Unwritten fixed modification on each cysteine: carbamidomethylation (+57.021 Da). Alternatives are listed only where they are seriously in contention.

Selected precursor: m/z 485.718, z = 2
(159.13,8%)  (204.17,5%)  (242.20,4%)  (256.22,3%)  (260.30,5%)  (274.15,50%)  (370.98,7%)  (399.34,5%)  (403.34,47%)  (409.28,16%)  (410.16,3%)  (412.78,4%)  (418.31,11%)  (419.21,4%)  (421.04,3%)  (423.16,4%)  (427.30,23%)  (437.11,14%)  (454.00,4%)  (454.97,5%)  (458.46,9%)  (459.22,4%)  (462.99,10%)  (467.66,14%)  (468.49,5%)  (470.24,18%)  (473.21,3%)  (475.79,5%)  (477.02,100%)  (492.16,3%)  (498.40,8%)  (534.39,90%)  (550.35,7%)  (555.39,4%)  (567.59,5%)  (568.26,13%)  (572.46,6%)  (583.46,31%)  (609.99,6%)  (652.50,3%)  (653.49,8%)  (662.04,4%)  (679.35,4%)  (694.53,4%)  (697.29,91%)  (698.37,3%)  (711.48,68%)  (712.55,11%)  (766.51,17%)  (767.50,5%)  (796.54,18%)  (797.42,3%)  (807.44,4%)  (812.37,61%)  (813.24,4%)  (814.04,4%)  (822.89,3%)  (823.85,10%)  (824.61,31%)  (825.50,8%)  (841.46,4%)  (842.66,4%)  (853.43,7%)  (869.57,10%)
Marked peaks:
| m/z | ion |
|---|---|
| 403.34 | y3 |
| 534.39 | y4 |
| 812.37 | y6 |
| 869.57 | y7 |
| 159.13 | b2 |
| 437.11 | b4 |
| 568.26 | b5 |
| 853.43 | b7 |
| 427.30 | b7^2+ |
| 550.35 | b5-H2O |
| 409.28 | a4 |
| 274.15 | b3 or y2 |
| 697.29 | y5 or b6 |
| 477.02 | precursor-H2O^2+ |
| 813.24 | y6 iso1 |
Proposed peptide: TGDYMERV
How sure: 99%
Next best: none
Formula: C40H63N11O15S
Theoretical neutral mass: 969.4226 Da
Bond coverage: 5 of 7
Taxon: Acetobacterium wieringae

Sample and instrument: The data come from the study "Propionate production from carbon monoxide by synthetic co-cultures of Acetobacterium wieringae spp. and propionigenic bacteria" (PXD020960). Species listed for the study: Acetobacterium wieringae and Anaerotignum neopropionicum DSM 3847. Recorded for this sample: strain: Acetobacterium wieringae strain JM + Anaerotignum neopropionicum DSM 3847; material: cell pellet; treatment: carbon monoxide with 20 mM acetate; medium: basal medium with 1 mM formate, 0.1 g/L yeast extract, 20 mM acetate, CO/N2/CO2 (50:30:20) headspace; time: day 15; extract: SDS lysate, in-gel trypsin digest; fraction: gel slice 3. Cleavage enzyme: trypsin. Instrument used: LTQ Orbitrap. Fragmentation used: CID. Fragments were measured at unit resolution, so match them within 0.5 m/z.